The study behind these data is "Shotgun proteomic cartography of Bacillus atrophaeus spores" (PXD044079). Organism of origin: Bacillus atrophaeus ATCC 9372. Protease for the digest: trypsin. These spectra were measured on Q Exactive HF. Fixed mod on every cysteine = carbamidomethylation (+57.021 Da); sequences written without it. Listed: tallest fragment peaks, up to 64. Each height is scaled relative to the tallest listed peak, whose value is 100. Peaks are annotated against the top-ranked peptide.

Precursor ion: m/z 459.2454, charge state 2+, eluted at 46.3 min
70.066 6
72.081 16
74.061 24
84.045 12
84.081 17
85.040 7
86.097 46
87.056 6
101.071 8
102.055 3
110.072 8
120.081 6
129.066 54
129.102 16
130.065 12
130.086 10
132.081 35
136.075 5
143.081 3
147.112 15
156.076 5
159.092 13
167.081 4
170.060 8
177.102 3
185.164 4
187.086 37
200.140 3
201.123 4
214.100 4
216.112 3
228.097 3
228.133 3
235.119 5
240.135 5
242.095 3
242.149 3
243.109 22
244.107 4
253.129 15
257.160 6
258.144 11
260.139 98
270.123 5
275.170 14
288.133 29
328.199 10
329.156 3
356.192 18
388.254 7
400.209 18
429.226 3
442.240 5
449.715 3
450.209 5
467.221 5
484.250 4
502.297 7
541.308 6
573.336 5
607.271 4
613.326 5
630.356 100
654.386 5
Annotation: 147.112 is y1 +K, 275.170 is y2 +Q, 388.254 is y3 +L, 502.297 is y4 +N, 573.336 is y5 +A, 630.356 is y6 +G, 288.133 is b2 +TW, 129.102 is y1-H2O, 130.086 is y1-NH3, 257.160 is y2-H2O, 258.144 is y2-NH3, 613.326 is y6-NH3, 400.209 is y7-NH3 2+, 270.123 is b2-H2O, 74.061 is a1, 260.139 is a2, 129.066 is internal GA, 200.140 is internal NL-CO, 216.112 is internal WG-CO, 228.133 is internal NL, 242.149 is internal LQ, 243.109 is internal GAN, 244.107 is internal WG, 356.192 is internal NLQ, 84.045 is immonium Q-NH3, 84.081 is immonium K-NH3, 86.097 is immonium L/I, 87.056 is immonium N, 101.071 is immonium Q, 159.092 is immonium W
Possible peptides:
  TWGANLQK - 0.99
Theoretical neutral mass: 916.4767 Da
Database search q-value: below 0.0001
Protein's organism: Bacillus atrophaeus
Residues whose order the peaks leave open: T1-W2